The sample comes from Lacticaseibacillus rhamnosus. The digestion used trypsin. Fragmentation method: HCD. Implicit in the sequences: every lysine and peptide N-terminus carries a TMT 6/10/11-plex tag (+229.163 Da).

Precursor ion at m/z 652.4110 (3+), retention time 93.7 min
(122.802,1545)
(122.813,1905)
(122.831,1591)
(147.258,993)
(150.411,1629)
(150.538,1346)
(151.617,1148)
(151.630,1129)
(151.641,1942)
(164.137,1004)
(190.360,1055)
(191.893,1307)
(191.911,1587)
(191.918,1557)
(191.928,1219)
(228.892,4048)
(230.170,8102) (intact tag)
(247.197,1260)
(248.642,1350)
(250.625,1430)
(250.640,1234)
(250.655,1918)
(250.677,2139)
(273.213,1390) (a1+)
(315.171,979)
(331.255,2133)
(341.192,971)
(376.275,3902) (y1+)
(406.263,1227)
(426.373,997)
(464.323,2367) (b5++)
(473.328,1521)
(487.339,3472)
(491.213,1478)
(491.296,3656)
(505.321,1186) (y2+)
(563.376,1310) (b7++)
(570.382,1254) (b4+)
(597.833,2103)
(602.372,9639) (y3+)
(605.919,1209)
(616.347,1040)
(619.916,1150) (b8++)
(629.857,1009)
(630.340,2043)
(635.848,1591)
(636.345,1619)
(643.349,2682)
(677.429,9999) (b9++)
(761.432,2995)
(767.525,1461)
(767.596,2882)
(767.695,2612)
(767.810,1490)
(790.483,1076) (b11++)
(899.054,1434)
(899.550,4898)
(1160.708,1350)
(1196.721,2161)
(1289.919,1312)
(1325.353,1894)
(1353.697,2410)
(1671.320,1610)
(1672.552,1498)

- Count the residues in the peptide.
  A total of 12 residues.

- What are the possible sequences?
  ALGVKPTIDPEK
P(correct): 99%

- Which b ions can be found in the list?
  b4, b5, b7, b8, b9 and b11.